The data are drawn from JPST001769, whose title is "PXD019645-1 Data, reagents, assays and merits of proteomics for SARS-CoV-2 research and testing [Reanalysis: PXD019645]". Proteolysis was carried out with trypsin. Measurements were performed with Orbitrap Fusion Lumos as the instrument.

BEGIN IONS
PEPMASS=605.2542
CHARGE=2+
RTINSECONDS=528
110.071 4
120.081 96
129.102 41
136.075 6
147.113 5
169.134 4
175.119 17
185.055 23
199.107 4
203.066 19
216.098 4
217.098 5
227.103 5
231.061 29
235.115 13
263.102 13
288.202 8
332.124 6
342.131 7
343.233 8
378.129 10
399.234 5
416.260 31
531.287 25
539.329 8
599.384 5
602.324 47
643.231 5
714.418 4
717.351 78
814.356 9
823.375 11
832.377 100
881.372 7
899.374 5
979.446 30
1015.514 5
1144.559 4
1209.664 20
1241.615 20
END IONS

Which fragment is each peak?
y1 = 175.119, y2 = 288.202, y3 = 416.260, y4 = 531.287, y5 = 602.324, y6 = 717.351, y7 = 832.377, y8 = 979.446, b2 = 231.061, b3 = 378.129, y3-NH3 = 399.234, a2 = 203.066, internal-DF = 263.102, imm F = 120.081

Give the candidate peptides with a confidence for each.
DDFDDADQLR
Estimated confidence: 0.99

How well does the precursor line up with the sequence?
The m/z should be 605.2546 in theory, so the error is -0.6 ppm.

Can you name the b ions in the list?
b2 and b3.